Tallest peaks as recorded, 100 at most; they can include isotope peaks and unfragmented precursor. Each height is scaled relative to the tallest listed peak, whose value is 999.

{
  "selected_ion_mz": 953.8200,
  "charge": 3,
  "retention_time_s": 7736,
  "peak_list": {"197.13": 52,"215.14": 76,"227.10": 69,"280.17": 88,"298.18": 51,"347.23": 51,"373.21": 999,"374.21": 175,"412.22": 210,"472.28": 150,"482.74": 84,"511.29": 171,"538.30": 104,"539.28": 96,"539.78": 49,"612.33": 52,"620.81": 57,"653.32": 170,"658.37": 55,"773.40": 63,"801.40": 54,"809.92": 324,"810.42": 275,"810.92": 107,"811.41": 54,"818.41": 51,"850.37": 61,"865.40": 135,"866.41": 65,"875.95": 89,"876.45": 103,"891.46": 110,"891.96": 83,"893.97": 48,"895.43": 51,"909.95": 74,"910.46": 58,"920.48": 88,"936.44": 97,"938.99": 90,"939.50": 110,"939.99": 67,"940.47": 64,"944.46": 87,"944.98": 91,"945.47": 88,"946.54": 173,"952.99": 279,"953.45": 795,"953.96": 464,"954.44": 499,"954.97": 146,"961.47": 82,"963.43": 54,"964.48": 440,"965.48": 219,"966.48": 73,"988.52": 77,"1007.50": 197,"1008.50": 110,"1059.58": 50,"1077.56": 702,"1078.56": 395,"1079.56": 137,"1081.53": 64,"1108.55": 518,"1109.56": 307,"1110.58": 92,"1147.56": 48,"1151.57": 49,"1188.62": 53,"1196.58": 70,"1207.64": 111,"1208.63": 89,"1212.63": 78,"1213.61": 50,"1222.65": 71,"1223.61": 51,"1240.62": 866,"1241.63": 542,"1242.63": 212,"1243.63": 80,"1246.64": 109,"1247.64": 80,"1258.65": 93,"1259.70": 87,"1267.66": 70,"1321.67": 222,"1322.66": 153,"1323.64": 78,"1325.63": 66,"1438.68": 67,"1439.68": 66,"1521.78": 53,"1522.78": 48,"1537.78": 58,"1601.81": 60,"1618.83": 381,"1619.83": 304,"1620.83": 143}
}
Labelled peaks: 373.21 y3 +PEK, 472.28 y4 +V, 658.37 y6 +SV, 920.48 y8 +FD, 1007.50 y9 +S, 1108.55 y10 +T, 1321.67 y12 +NV, 1521.78 y14 +SL, 1618.83 y15 +P, 809.92 y15++, 891.46 y16++ +Y, 538.30 b5, 653.32 b6 +D, 865.40 b8 +PD, 964.48 b9 +V, 482.74 b9++, 1077.56 b10 +L, 539.28 b10++, 1240.62 b11 +Y, 620.81 b11++, 1537.78 b14 +PSL, 875.95 b16++ +NV, 1601.81 y15-NH3, 801.40 y15-NH3++, 938.99 y17-H2O++, 988.52 y18-H2O++, 961.47 b18-NH3++, 1212.63 a11, 197.13 int(VP), 227.10 int(PE), 280.17 int(PSL-H2O), 298.18 int(PSL), 412.22 int(PSLN), 511.29 int(PSLNV), 374.21 y3 M+1, 810.42 y15++ M+1, 810.92 y15++ M+2, 811.41 y15++ M+3, 866.41 b8 M+1, 876.45 b16++ M+1, 891.96 y16++ M+1, 965.48 b9 M+1, 966.48 b9 M+2, 1008.50 y9 M+1, 1078.56 b10 M+1, 1079.56 b10 M+2, 1109.56 y10 M+1, 1241.63 b11 M+1, 1242.63 b11 M+2, 1243.63 b11 M+3, 1322.66 y12 M+1, 1522.78 y14 M+1, 1619.83 y15 M+1, 1620.83 y15 M+2
Leading candidate: SLSHIDPDVLYPSLNVTSFDSVVPEK at M+1
How sure: highly likely
Chemical formula: C129H200N30O43; Theoretical neutral mass: 2857.4386 Da; Matched intensity: 67%; Backbone bonds with an ion: 14 of 25; Protein match: Alpha-1,3/1,6-mannosyltransferase ALG2 (ALG2, Q9H553); Location: 190-215

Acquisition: Source organism: Homo sapiens. Sample conditions: material: glioblastoma cell line cells. Fragment ions were generated by HCD.